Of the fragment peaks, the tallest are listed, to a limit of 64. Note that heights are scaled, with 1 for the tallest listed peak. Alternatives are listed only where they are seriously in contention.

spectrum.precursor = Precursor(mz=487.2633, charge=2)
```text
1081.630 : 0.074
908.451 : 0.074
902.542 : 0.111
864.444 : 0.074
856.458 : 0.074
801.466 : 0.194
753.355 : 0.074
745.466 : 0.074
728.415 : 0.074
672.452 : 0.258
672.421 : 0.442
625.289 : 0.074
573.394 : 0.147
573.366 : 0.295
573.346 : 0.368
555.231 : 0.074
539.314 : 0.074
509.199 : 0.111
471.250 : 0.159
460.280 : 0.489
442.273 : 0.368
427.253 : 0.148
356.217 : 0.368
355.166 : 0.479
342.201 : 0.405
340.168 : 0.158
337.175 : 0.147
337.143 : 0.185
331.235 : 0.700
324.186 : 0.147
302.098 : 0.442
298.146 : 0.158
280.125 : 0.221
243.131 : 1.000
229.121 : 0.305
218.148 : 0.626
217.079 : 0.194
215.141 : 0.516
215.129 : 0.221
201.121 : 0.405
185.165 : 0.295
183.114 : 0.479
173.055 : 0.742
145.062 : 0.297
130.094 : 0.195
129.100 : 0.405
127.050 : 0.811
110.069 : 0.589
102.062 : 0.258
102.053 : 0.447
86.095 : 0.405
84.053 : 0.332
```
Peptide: GDEVIELAK (0.99)
Modified residues: none | Calculated monoisotopic mass: 972.5128 Da | Precursor mass error: -0.7 ppm | Bond coverage: 6 of 8
Interpreted peaks:
173.055 b2
331.235 y3
218.148 y2
460.280 y4
102.053 imm(E)
302.098 b3
672.421 y6
86.095 imm(L/I)
201.121 y2-NH3
342.201 EVI internal
356.217 IEL internal
442.273 y4-H2O
145.062 a2
573.366 y5
801.466 y7
427.253 IELA internal
625.289 b6-H2O

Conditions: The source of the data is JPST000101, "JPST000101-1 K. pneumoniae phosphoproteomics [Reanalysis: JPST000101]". Sample species: Klebsiella pneumoniae. Phosphoproteomics of bacteria using a phosphopeptide enrichment protocol designed to identify over 1000 phosphopeptides from a single bacterial sample, used to define serine/threonine phosphorylation motifs. The sample: extract: phosphopeptide enrichment. The protease used was trypsin. Source instrument: TripleTOF 5600.